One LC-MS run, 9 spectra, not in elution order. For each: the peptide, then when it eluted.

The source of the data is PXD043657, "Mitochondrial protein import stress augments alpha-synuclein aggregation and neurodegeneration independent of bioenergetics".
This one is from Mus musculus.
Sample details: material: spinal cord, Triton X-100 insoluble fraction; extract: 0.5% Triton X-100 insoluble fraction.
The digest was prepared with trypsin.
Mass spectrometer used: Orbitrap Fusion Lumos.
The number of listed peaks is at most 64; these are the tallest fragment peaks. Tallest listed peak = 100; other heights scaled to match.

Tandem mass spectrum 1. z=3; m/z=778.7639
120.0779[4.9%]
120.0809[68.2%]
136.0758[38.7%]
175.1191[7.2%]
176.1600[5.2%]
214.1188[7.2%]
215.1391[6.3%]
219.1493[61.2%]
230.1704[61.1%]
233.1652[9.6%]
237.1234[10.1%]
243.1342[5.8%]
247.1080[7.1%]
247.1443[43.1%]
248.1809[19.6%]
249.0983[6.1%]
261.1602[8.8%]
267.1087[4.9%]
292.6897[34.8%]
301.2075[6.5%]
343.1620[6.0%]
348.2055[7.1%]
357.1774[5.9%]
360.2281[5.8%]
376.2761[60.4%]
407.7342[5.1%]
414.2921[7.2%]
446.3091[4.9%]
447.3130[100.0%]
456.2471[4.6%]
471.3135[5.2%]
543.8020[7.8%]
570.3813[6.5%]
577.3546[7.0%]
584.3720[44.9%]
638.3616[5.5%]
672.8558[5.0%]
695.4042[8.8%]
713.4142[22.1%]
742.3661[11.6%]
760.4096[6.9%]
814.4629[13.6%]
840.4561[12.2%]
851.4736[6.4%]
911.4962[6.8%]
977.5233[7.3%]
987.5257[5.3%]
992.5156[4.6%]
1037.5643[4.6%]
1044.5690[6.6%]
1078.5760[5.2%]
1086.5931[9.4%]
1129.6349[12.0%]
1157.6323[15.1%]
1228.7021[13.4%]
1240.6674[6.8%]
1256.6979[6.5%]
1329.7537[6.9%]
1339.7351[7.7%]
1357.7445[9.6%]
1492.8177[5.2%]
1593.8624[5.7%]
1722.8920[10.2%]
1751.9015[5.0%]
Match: VFLENVIRDAVTYTEHAK(tmt) [0.99]
Peak labels: immonium F (120.0809); immonium Y (136.0758); internal NV (214.1188); internal LE-CO (215.1391); a(2) (219.1493); intact tag (230.1704); internal FL-CO (233.1652); internal LE (243.1342); b(2) (247.1443); internal EH-H2O (249.0983); internal FL (261.1602); internal EH (267.1087); y(3)^2 (292.6897); internal ENV (343.1620); y(4)-H2O^2 (348.2055); internal LEN (357.1774); b(3) (360.2281); y(1) (376.2761); y(5)^2 (407.7342); y(2) (447.3130); internal LENV (456.2471); b(9)^2 (543.8020); y(3) (584.3720); y(4)-H2O (695.4042); y(4) (713.4142); y(11)^2 (760.4096); y(5) (814.4629); y(6) (977.5233); y(16)^2 (1044.5690); y(7) (1078.5760); b(9) (1086.5931); a(10) (1129.6349); b(10) (1157.6323); a(11) (1228.7021); b(11) (1256.6979); a(12) (1329.7537); b(12)-H2O (1339.7351); b(12) (1357.7445)
Elution time: 117.1 minutes

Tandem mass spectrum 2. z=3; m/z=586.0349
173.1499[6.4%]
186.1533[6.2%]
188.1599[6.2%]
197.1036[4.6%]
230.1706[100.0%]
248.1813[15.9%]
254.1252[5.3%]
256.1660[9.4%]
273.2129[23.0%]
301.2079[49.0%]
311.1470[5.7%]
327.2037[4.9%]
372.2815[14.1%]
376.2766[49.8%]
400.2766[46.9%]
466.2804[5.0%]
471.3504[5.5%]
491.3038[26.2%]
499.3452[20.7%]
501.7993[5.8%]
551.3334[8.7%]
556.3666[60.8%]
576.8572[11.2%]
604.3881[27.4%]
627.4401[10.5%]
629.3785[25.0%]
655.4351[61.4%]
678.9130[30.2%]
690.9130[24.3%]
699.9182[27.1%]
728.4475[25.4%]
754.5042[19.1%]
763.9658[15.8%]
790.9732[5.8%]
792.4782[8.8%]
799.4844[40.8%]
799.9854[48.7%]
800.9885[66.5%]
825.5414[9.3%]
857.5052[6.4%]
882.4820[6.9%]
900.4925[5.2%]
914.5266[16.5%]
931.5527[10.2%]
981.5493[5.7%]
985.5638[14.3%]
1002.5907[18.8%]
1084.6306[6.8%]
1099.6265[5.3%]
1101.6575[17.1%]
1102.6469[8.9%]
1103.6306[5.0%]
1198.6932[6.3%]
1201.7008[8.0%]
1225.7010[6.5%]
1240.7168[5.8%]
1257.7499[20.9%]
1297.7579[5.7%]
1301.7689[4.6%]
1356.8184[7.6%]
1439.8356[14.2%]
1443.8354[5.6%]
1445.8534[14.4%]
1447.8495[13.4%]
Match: (tmt)-AVVGVVAGGGRIDK(tmt) [0.99]
Peak labels: intact tag (230.1706); internal VVG (256.1660); a(1) (273.2129); b(1) (301.2079); internal GVVA (327.2037); a(2) (372.2815); y(1) (376.2766); b(2) (400.2766); y(7)^2 (466.2804); a(3) (471.3504); y(2) (491.3038); b(3) (499.3452); y(8)^2 (501.7993); y(9)^2 (551.3334); b(4) (556.3666); b(11)^2 (576.8572); y(3) (604.3881); a(5) (627.4401); y(11)^2 (629.3785); b(5) (655.4351); y(12)^2 (678.9130); b(13)^2 (690.9130); y(13)^2 (728.4475); b(6) (754.5042); b(7) (825.5414); y(6)-NH3 (857.5052); y(7)-NH3 (914.5266); y(7) (931.5527); y(8)-NH3 (985.5638); y(8) (1002.5907); y(9)-NH3 (1084.6306); y(9) (1101.6575); y(11)-NH3 (1240.7168); y(11) (1257.7499); y(12) (1356.8184)
Elution time: 68.7 minutes

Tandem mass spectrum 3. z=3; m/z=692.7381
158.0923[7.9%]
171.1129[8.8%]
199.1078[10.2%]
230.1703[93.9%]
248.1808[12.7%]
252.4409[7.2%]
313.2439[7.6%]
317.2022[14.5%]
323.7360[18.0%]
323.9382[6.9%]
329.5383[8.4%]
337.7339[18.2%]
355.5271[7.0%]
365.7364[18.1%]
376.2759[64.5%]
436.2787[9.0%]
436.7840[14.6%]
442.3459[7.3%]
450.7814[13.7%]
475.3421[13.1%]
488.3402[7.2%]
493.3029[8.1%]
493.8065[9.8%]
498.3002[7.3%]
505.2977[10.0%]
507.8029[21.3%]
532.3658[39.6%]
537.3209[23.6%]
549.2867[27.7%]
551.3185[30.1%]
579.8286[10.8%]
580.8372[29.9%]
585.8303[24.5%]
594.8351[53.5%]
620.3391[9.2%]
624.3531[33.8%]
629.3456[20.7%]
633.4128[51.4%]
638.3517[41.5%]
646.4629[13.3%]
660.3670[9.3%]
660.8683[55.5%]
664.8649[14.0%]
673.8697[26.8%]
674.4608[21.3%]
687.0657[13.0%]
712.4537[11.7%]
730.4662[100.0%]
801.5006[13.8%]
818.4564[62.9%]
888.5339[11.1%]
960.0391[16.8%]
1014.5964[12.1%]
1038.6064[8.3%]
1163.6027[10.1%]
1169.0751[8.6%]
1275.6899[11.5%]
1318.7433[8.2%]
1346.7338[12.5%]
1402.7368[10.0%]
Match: (tmt)-SK(tmt)PENSSSAPTGVK(tmt) [0.99]
Peak labels: internal PT-CO (171.1129); internal PT (199.1078); intact tag (230.1703); b(1) (317.2022); b(2)^2 (337.7339); y(5)^2 (365.7364); y(1) (376.2759); b(4)^2 (450.7814); y(2) (475.3421); b(5)^2 (507.8029); y(3) (532.3658); b(6)^2 (551.3185); b(7)-H2O^2 (585.8303); b(7)^2 (594.8351); b(8)-H2O^2 (629.3456); y(4) (633.4128); b(8)^2 (638.3517); a(2) (646.4629); b(9)-H2O^2 (664.8649); b(9)^2 (673.8697); b(2) (674.4608); p-NH3^3 (687.0657); y(5)-H2O (712.4537); y(5) (730.4662); y(6) (801.5006); y(7) (888.5339); b(5) (1014.5964); b(8) (1275.6899); a(9) (1318.7433); b(9) (1346.7338); y(12) (1402.7368)
Elution time: 46.5 minutes

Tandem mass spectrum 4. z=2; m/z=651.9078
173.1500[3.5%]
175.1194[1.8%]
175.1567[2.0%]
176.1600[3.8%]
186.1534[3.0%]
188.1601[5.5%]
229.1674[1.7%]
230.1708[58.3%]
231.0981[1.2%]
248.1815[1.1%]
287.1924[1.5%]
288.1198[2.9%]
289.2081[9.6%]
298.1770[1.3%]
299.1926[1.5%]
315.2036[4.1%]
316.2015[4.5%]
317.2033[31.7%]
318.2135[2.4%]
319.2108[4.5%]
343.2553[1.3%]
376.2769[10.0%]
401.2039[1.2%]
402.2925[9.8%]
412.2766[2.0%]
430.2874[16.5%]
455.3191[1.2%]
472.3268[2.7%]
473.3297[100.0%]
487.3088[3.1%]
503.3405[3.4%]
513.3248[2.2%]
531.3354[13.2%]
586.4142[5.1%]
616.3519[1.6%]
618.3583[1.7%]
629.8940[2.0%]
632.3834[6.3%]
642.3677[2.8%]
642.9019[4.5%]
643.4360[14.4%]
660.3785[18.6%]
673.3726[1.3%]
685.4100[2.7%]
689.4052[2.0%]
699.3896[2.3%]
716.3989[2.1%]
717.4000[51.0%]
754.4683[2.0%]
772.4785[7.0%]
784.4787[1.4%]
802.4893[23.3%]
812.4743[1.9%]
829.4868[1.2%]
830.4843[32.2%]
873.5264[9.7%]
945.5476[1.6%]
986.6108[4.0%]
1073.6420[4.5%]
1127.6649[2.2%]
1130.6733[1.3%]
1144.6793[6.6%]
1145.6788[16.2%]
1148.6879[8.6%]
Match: (tmt)-SLTEGLPK(tmt) [0.99]
Peak labels: intact tag (230.1708); internal TE (231.0981); internal TEG (288.1198); a(1) (289.2081); b(1) (317.2033); y(1) (376.2769); internal LTEG (401.2039); a(2) (402.2925); b(2)-H2O (412.2766); b(2) (430.2874); y(2)-H2O (455.3191); y(2) (473.3297); a(3) (503.3405); b(3)-H2O (513.3248); b(3) (531.3354); y(3) (586.4142); a(4) (632.3834); b(4)-H2O (642.3677); p-H2O^2 (642.9019); y(4) (643.4360); b(4) (660.3785); a(5) (689.4052); b(5)-H2O (699.3896); b(5) (717.4000); y(5)-H2O (754.4683); y(5) (772.4785); a(6) (802.4893); b(6)-H2O (812.4743); b(6) (830.4843); y(6) (873.5264); y(7) (986.6108)
Elution time: 79.9 minutes

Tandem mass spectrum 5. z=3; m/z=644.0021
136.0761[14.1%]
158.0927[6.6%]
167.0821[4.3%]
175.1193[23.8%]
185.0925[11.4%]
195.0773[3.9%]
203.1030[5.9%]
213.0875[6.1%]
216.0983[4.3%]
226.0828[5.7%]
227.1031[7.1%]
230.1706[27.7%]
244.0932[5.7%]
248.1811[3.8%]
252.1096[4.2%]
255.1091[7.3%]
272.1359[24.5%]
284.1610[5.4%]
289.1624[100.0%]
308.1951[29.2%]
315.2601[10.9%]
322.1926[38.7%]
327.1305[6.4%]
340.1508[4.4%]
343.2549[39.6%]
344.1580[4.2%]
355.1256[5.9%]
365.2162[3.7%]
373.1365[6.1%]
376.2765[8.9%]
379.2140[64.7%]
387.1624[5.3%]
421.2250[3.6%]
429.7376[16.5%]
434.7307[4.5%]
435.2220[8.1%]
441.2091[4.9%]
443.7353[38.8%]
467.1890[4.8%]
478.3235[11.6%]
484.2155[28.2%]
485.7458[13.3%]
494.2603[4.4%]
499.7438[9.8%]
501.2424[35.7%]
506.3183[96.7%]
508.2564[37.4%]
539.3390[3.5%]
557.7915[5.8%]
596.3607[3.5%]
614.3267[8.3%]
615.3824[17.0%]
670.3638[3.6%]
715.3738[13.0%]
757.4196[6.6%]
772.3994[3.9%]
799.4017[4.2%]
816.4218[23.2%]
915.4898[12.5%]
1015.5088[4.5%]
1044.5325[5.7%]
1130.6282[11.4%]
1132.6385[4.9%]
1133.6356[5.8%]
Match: (tmt)-LYHNEEVTTIPDNR [0.99]
Peak labels: immonium Y (136.0761); y(1)-NH3 (158.0927); y(1) (175.1193); internal PD-CO (185.0925); internal TT (203.1030); internal PD (213.0875); internal NE-CO (216.0983); internal NE-H2O (226.0828); intact tag (230.1706); internal NE (244.0932); internal HN (252.1096); y(2)-NH3 (272.1359); y(2) (289.1624); a(1) (315.2601); b(3)^2 (322.1926); internal PDN (327.1305); b(1) (343.2549); internal NEE-H2O (355.1256); internal NEE (373.1365); b(4)^2 (379.2140); y(3)-NH3 (387.1624); b(5)-H2O^2 (434.7307); b(5)-NH3^2 (435.2220); b(5)^2 (443.7353); a(2) (478.3235); y(4)-NH3 (484.2155); b(6)-NH3^2 (499.7438); y(4) (501.2424); b(2) (506.3183); b(6)^2 (508.2564); b(7)^2 (557.7915); y(5) (614.3267); a(3) (615.3824); y(6) (715.3738); b(4) (757.4196); y(7)-NH3 (799.4017); y(7) (816.4218); y(8) (915.4898); b(6) (1015.5088); y(9) (1044.5325)
Elution time: 71.1 minutes

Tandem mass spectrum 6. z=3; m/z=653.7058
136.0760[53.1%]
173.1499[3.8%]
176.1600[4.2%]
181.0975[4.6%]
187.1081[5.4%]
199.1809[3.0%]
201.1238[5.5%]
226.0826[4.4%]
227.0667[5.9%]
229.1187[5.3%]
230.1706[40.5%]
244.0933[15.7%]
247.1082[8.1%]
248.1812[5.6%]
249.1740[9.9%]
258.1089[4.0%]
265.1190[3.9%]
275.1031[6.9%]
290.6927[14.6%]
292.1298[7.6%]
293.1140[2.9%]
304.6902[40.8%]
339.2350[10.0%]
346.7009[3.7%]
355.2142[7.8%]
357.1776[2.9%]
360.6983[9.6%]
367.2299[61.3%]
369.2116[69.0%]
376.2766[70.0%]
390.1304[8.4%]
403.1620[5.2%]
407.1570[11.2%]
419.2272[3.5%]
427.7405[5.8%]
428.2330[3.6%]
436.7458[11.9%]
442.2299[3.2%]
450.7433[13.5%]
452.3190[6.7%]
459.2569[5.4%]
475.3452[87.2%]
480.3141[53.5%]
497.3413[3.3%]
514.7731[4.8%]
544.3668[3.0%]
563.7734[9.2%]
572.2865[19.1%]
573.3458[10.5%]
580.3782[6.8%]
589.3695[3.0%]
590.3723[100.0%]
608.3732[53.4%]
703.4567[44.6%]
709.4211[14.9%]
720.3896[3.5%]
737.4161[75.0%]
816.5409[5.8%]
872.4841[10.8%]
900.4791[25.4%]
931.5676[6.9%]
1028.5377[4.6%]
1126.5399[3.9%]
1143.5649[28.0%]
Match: (tmt)-HLQEYQDLLN(deam)VK(tmt) [0.99]
Peak labels: immonium Y (136.0760); internal DL-CO (201.1238); internal DL (229.1187); intact tag (230.1706); internal QD (244.0933); internal QE (258.1089); internal EY-CO (265.1190); internal EY-H2O (275.1031); internal YQ (292.1298); internal EY (293.1140); b(3)^2 (304.6902); a(1) (339.2350); internal QDL (357.1776); b(4)-NH3^2 (360.6983); b(1) (367.2299); b(4)^2 (369.2116); y(1) (376.2766); internal YQD (407.1570); b(5)-NH3^2 (442.2299); b(5)^2 (450.7433); a(2) (452.3190); y(2) (475.3452); b(2) (480.3141); b(6)^2 (514.7731); b(7)-NH3^2 (563.7734); b(7)^2 (572.2865); y(3)-NH3 (573.3458); a(3) (580.3782); y(3) (590.3723); b(3) (608.3732); y(4) (703.4567); a(4) (709.4211); b(4)-NH3 (720.3896); b(4) (737.4161); y(5) (816.5409); a(5) (872.4841); b(5) (900.4791); y(6) (931.5676); b(6) (1028.5377); b(7)-NH3 (1126.5399); b(7) (1143.5649)
Elution time: 91.4 minutes

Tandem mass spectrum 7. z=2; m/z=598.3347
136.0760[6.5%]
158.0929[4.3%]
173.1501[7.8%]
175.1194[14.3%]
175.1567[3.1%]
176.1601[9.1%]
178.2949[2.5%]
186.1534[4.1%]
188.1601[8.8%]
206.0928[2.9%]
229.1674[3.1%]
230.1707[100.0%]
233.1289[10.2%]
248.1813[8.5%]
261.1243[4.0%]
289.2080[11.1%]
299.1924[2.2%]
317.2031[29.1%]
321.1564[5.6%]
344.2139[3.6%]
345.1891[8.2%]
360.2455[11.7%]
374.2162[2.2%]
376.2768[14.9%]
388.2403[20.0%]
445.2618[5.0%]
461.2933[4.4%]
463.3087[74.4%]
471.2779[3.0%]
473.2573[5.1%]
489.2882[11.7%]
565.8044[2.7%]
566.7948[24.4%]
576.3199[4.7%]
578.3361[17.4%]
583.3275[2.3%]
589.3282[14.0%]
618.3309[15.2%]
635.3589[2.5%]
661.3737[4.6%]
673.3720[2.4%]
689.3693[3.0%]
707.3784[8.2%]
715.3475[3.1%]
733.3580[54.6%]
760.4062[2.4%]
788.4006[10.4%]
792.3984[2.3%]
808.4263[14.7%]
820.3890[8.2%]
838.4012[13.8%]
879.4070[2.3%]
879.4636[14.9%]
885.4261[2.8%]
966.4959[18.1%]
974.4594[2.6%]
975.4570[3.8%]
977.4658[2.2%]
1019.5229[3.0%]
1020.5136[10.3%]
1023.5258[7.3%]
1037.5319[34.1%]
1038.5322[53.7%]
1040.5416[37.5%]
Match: (tmt)-SATEN(deam)SK(tmt) [0.99]
Peak labels: intact tag (230.1707); a(1) (289.2080); b(1) (317.2031); y(4)-H2O^2 (345.1891); a(2) (360.2455); y(1) (376.2768); b(2) (388.2403); a(3) (461.2933); y(2) (463.3087); b(3)-H2O (471.2779); b(3) (489.2882); y(3) (578.3361); p-H2O^2 (589.3282); b(4) (618.3309); y(4)-H2O (689.3693); y(4) (707.3784); b(5)-H2O (715.3475); b(5) (733.3580); a(6) (792.3984); y(5) (808.4263); b(6) (820.3890); y(6) (879.4636)
Elution time: 20.9 minutes

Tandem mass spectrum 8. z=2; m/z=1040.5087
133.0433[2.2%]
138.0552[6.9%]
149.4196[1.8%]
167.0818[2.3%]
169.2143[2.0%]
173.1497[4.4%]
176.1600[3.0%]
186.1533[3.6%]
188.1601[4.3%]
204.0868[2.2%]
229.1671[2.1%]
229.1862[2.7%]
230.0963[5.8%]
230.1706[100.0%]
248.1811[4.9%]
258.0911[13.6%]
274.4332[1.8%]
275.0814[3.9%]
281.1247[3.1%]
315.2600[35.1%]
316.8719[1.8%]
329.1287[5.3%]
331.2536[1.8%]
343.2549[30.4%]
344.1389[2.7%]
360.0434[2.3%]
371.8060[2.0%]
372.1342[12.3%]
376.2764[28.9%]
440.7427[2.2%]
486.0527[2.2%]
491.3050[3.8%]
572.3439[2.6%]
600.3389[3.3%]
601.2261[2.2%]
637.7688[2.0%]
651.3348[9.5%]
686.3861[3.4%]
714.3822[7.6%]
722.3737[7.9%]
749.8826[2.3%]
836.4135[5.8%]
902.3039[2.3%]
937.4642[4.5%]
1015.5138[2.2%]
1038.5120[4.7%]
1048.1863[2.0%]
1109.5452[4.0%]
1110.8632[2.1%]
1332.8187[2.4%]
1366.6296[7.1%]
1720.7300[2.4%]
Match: (tmt)-LPC(cam)NPC(cam)ATTNAC(cam)DK(tmt) [0.99]
Peak labels: immonium C(cam) (133.0433); internal PC(cam)-CO (230.0963); intact tag (230.1706); internal PC(cam) (258.0911); internal C(cam)N (275.0814); a(1) (315.2600); internal PC(cam)A (329.1287); b(1) (343.2549); internal PC(cam)N (372.1342); y(1) (376.2764); y(2) (491.3050); a(3) (572.3439); b(3) (600.3389); y(3) (651.3348); a(4) (686.3861); b(4) (714.3822); y(4) (722.3737); y(5) (836.4135); y(6) (937.4642); y(7) (1038.5120); y(8) (1109.5452); y(10) (1366.6296); y(13)-NH3 (1720.7300)
Elution time: 72.7 minutes

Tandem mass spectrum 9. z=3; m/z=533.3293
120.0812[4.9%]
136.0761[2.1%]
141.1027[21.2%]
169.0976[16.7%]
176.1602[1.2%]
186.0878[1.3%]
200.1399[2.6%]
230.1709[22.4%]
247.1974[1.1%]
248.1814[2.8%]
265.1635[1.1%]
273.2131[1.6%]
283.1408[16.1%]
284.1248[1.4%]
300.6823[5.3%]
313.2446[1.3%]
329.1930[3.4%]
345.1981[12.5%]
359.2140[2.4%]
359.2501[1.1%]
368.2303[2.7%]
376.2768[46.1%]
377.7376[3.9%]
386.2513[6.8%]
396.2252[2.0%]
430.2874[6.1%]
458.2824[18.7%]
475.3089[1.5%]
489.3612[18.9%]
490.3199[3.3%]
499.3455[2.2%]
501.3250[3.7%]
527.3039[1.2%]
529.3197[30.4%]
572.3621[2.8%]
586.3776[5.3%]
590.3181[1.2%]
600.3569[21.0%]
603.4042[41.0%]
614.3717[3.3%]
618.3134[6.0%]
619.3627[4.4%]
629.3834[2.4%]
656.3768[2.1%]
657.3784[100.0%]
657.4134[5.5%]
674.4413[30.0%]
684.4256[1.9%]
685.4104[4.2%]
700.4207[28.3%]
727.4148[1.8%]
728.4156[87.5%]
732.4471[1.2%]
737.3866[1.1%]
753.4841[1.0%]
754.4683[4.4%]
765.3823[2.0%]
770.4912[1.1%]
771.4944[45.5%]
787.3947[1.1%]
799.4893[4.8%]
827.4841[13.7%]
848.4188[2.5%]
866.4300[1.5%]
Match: (tmt)-DLAAGAVPANLK(tmt) [0.99]
Peak labels: internal PA-CO (141.1027); internal PA (169.0976); internal AN (186.0878); intact tag (230.1709); internal PAN (283.1408); b(1) (345.1981); y(1)-NH3 (359.2501); y(1) (376.2768); y(5)-NH3^2 (377.7376); y(5)^2 (386.2513); internal PANL (396.2252); a(2) (430.2874); b(2) (458.2824); y(2) (489.3612); a(3) (501.3250); b(3) (529.3197); a(4) (572.3621); y(3)-NH3 (586.3776); b(4) (600.3569); y(3) (603.4042); a(5) (629.3834); b(5) (657.3784); y(4)-NH3 (657.4134); y(4) (674.4413); a(6) (700.4207); b(6) (728.4156); y(5)-NH3 (754.4683); y(5) (771.4944); p^2 (799.4893); b(7) (827.4841)
Elution time: 88.3 minutes